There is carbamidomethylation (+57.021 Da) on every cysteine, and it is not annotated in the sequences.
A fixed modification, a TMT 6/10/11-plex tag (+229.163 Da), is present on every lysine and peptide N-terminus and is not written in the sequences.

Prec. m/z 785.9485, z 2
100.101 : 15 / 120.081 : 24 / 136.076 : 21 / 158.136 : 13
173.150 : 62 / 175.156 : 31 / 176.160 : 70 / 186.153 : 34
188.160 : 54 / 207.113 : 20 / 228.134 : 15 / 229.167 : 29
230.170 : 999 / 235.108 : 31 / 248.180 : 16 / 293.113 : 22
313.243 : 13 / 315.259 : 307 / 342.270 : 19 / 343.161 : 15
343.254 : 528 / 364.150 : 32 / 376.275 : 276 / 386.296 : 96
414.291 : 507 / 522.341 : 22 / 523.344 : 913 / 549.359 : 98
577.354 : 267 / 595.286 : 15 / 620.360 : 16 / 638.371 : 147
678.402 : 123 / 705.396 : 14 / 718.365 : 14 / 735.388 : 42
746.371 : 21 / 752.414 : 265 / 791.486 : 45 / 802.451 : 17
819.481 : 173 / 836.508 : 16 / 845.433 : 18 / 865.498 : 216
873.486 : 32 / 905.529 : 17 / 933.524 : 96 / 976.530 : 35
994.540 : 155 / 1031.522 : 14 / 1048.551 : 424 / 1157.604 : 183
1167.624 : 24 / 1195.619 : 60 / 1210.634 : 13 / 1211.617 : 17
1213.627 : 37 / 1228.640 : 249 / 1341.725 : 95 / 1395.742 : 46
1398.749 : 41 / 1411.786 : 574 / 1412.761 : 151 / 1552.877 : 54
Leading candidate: LAYEINDFK, secure
Modifications: only the fixed ones; Molecular formula: C68[13C]8H117N13[15N]2O20; Intensity explained: 79%; Source protein: Small ribosomal subunit protein bS6 (rpsF, P66595); Observed mass: 1569.882 Da
Fragment matches:
120.081 → F immonium
136.076 → Y immonium
207.113 → internal-AY-CO
228.134 → internal-IN
230.170 → intact tag
235.108 → internal-AY
293.113 → internal-YE
315.259 → a1
343.161 → internal-IND
343.254 → b1
364.150 → internal-AYE
376.275 → y1
386.296 → a2
414.291 → b2
523.344 → y2
549.359 → a3
577.354 → b3
620.360 → y3-H2O
638.371 → y3
735.388 → y4-NH3
752.414 → y4
791.486 → a5
819.481 → b5
865.498 → y5
905.529 → a6
933.524 → b6
976.530 → y6-H2O
994.540 → y6
1031.522 → b7-NH3
1048.551 → b7
1157.604 → y7
1167.624 → a8
1195.619 → b8
1210.634 → y8-H2O
1211.617 → y8-NH3
1228.640 → y8

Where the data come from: The sample was obtained from Staphylococcus aureus. Experimental condition: tmt mix: ticagrelor doses and temperatures (2D thermal proteome profiling). Proteins were proteolysed with trypsin. Instrument of acquisition: Q Exactive.